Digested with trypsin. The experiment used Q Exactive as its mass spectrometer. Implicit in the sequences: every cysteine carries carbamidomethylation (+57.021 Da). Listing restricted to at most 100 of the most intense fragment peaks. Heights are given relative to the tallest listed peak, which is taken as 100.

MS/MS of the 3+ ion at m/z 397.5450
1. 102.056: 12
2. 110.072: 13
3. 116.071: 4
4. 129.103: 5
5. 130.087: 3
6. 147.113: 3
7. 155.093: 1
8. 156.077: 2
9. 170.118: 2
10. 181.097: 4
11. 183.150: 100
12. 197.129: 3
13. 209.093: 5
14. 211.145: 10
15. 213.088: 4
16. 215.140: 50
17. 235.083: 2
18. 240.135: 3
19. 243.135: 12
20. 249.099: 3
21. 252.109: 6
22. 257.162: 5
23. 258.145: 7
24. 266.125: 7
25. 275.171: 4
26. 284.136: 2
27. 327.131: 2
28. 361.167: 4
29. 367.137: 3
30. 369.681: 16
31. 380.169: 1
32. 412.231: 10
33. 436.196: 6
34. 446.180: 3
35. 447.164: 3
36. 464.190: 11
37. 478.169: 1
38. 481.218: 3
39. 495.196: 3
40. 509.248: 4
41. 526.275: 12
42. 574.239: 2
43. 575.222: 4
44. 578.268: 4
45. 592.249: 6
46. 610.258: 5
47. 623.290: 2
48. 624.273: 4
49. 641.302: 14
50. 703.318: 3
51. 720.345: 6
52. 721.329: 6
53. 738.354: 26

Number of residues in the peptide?
It contains 10 residues.

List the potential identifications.
IEPIPDNHQK [very high, 99%]

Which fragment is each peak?
147.113: y1, 275.171: y2, 412.231: y3, 526.275: y4, 641.302: y5, 738.354: y6, 369.681: y6 2+, 243.135: b2, 129.103: y1-H2O, 130.087: y1-NH3, 257.162: y2-H2O, 258.145: y2-NH3, 509.248: y4-NH3, 623.290: y5-H2O, 624.273: y5-NH3, 720.345: y6-H2O, 721.329: y6-NH3, 361.167: y6-NH3 2+, 215.140: a2, 183.150: int(PI-CO), 211.145: int(PI), 213.088: int(PD), 252.109: int(NH), 266.125: int(HQ), 327.131: int(PDN), 367.137: int(DNH), 380.169: int(NHQ), 464.190: int(PDNH), 495.196: int(DNHQ), 592.249: int(PDNHQ), 102.056: E immonium, 110.072: H immonium